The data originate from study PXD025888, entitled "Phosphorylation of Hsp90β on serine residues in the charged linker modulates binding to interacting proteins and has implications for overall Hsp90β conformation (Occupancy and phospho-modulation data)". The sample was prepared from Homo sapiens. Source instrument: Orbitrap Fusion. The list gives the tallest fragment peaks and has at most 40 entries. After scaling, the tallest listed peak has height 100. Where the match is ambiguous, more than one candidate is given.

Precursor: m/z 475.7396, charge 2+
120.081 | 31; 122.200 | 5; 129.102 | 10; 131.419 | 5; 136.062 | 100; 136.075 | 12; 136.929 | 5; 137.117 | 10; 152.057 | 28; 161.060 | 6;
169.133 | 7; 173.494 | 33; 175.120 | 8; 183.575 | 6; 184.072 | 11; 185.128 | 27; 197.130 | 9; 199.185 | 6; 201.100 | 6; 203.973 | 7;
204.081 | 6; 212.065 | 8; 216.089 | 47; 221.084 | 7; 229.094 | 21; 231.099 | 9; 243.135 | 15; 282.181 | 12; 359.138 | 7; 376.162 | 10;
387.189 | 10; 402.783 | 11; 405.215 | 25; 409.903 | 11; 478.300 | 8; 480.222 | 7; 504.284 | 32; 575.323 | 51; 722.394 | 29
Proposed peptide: NNFAVGYR[+10.0083] [0.99]
Matched intensity: 39%; Bond coverage: 5 of 7; Organism: Homo sapiens
Fragment assignments: F immonium 120.081, Y immonium 136.075, y1 185.128, a2 201.100, b2-NH3 212.065, b2 229.094, b3-NH3 359.138, b3 376.162, y3 405.215, y4 504.284, y5 575.323, y6 722.394